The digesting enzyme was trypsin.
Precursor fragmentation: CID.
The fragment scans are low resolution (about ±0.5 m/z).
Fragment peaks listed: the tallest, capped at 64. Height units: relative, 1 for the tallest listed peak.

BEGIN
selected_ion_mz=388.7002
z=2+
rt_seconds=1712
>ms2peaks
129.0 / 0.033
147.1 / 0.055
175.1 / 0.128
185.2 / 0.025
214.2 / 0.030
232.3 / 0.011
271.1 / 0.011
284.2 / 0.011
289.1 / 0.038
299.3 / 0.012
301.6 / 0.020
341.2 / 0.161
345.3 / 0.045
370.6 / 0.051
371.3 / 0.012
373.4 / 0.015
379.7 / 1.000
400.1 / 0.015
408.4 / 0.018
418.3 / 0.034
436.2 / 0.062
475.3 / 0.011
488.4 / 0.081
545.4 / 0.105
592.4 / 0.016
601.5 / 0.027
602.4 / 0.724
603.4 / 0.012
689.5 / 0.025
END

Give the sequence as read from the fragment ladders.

With a charge of 2+, the precursor at m/z 388.7002 amounts to 775.386 Da as a neutral molecule.

y series, read from the C-terminus, starting from water plus a proton (19.018):
y? 185.2: +166.2 = residues not identified by this step
y? 284.2: +99.0 = V
y? 341.2: +57.0 = G
y? 488.4: +147.2 = F
y? 545.4: +57.0 = G
y? 602.4: +57.0 = G
y? 689.5: +87.1 = S
End of the y ladder to MH+: 86.9 = S

b series, N-terminal residue first, counted from a proton (1.007):
b2 175.1: +174.1 = maybe S + S
b? 289.1: +114.0 = maybe N, or G + G
b? 436.2: +147.1 = F
b? 592.4: +156.2 = a gap, perhaps R, or G + V
From the end of the b ladder to the whole peptide (MH+, less water): 166.0 = residues not identified by this step

Reading, N- to C-terminus: SSGGFGV[166.2] (unresolved stretches are given as masses).

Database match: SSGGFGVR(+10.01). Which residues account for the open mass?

- R(+10.01): calculated 166.109, observed 166.2
Whole peptide: calculated 775.385 Da, measured 775.386.

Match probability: 99%
Assigned peaks:
379.7  prec-H2O++
602.4  y6+
341.2  y3+
175.1  b2+
545.4  y5+
488.4  y4+
436.2  b5+
147.1  a2+
345.3  y7++
289.1  b4+
418.3  b5-H2O+
214.2  b3-H2O+
689.5  y7+
185.2  y1+
301.6  y6++
592.4  b7+
603.4  y6+ 13C
284.2  y2+
271.1  b4-H2O+